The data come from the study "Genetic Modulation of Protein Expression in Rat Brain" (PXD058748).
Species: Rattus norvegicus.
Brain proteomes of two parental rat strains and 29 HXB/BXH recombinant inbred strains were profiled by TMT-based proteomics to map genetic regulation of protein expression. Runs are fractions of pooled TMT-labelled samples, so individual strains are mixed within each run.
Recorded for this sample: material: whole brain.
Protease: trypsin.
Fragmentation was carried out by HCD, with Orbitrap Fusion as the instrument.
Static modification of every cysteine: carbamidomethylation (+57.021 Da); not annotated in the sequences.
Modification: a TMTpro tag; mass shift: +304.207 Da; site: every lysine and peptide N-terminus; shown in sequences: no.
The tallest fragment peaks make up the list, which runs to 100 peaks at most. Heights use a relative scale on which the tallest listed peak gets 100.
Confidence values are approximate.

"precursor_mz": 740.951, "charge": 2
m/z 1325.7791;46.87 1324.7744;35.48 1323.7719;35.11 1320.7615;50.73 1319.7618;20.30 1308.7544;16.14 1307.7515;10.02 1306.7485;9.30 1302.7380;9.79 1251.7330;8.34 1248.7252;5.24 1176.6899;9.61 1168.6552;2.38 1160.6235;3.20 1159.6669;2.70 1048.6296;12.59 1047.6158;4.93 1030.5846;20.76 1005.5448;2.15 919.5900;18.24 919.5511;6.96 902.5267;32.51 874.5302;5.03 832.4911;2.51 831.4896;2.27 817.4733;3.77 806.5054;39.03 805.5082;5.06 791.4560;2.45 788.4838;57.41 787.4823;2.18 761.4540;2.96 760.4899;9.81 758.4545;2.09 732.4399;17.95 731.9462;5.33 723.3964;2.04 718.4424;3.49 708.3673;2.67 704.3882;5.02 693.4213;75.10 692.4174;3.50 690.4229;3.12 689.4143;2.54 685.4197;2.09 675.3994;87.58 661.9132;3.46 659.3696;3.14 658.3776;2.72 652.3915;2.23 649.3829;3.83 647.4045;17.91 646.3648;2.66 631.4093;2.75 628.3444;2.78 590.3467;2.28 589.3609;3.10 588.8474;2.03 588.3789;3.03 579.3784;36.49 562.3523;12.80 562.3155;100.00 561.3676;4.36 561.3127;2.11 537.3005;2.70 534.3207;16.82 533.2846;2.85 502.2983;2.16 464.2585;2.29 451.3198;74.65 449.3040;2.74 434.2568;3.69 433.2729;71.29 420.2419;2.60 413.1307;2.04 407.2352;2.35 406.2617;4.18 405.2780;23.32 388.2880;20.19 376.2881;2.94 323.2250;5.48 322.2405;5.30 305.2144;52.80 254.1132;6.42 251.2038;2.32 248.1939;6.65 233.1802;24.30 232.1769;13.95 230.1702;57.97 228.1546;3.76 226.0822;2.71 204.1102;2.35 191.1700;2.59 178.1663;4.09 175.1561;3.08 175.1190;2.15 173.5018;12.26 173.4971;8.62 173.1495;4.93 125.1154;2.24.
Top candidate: QELLNQK
Posterior probability: 99%
Mods: only the fixed ones
Chemical formula: C53[13C]14H115N13[15N]4O19
Monoisotopic mass: 1479.8906 Da
Measured neutral mass: 1479.887 Da
Fragment ions:
305.2144  intact tag
405.2780  a1
433.2729  b1
451.3198  y1
534.3207  a2
561.3676  y2-18
562.3155  b2
562.3523  y2-17
579.3784  y2
647.4045  a3
658.3776  b3-17
675.3994  b3
693.4213  y3
731.9462  prec-18^2
732.4399  prec-17^2
760.4899  a4
788.4838  b4
806.5054  y4
874.5302  a5
902.5267  b5
919.5900  y5
1030.5846  b6
1048.6296  y6